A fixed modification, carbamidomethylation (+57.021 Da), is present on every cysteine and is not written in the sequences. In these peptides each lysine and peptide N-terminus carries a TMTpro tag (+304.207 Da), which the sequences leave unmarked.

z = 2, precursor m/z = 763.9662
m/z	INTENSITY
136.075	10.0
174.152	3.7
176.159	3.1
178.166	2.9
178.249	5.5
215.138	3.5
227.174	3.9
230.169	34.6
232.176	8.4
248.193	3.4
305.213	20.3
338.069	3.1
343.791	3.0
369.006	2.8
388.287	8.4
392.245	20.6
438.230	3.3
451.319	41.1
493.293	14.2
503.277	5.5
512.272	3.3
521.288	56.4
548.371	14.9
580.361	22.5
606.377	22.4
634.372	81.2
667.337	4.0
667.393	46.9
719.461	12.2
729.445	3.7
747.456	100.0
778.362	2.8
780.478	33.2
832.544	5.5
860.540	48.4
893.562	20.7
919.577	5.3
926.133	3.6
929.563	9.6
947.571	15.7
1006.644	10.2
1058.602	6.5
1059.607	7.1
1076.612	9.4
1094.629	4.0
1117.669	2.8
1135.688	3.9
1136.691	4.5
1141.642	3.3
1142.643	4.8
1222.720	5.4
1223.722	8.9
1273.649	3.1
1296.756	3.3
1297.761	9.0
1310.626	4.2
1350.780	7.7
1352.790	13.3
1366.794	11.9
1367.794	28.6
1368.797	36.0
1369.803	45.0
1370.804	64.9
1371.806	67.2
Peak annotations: 451.32 y1 | 580.36 y2 | 667.39 y3 | 780.48 y4 | 893.56 y5 | 1006.64 y6 | 1135.69 y7 | 392.25 b1 | 521.29 b2 | 634.37 b3 | 747.46 b4 | 860.54 b5 | 947.57 b6 | 1076.61 b7 | 1117.67 y7-18 | 503.28 b2-18 | 729.45 b4-18 | 929.56 b6-18 | 1058.60 b7-18 | 493.29 a2 | 606.38 a3 | 719.46 a4 | 832.54 a5 | 919.58 a6 | 227.17 int LL | 305.21 whole tag | 1059.61 b7-18 iso1 | 1136.69 y7 iso1
Best hit: SELLLSEK
How sure: 0.99
Calculated mass: 1525.9213 Da | Precursor mass error: -2.2 ppm | Bonds covered: 7 of 7 | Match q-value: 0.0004 | Protein: Inhibin beta A chain (INHBA, P08476) | Location: 202-209 | Taxon: Homo sapiens | Order not shown by the fragments: none

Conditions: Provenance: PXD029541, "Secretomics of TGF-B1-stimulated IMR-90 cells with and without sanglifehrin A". Species: Homo sapiens. The sample: strain: IMR-90; material: lung fibroblast culture supernatant (secretome); method: TMT multiplexed, Orbitrap Fusion Lumos; extract: tryptic peptides. Proteins were cut into peptides with trypsin.